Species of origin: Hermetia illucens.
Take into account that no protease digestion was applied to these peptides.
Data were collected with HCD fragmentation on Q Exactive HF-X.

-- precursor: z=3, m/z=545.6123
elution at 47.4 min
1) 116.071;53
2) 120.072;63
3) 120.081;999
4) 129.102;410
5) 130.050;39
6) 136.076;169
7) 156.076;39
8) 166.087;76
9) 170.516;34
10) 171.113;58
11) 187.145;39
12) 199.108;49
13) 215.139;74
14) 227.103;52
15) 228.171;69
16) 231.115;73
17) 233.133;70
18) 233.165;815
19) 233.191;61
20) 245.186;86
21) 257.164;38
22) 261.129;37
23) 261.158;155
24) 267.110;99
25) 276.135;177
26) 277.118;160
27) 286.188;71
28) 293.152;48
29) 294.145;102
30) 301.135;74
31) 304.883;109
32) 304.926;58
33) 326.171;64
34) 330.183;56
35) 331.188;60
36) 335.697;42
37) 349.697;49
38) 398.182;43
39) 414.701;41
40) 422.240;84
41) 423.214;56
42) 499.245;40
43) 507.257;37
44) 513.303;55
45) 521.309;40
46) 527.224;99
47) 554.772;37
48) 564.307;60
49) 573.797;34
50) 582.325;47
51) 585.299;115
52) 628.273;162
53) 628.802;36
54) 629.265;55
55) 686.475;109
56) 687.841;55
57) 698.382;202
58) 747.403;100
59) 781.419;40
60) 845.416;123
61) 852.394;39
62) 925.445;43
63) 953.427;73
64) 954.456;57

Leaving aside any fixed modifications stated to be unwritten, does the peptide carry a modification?
Modifications to report: none.

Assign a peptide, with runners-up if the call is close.
FITPYHEPEVKQF
Match confidence: high
Alternatives: none

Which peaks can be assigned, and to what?
120.081 -> immonium F | 136.076 -> immonium Y | 166.087 -> y(1) | 171.113 -> int. TP-CO | 187.145 -> int. IT-CO | 199.108 -> int. TP | 215.139 -> int. IT | 227.103 -> int. EP | 228.171 -> int. VK | 233.165 -> a(2) | 261.158 -> b(2) | 267.110 -> int. HE | 276.135 -> y(2)-H2O | 277.118 -> y(2)-NH3 | 294.145 -> y(2) | 326.171 -> int. PEV | 398.182 -> int. PYH | 422.240 -> y(3) | 507.257 -> y(8)++ | 521.309 -> y(4) | 527.224 -> int. PYHE | 582.325 -> int. PEVKQ | 628.802 -> y(10)-NH3++ | 687.841 -> y(11)++ | 747.403 -> y(6)

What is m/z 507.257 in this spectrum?
The ion at m/z 507.257 is y(8)++, corresponding to the last 8 residues (HEPEVKQF), charge 2+.

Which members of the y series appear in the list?
y1, y2, y3, y4, y6, y8 and y11.

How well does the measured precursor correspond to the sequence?
Computed m/z 545.6120, giving +0.6 ppm error.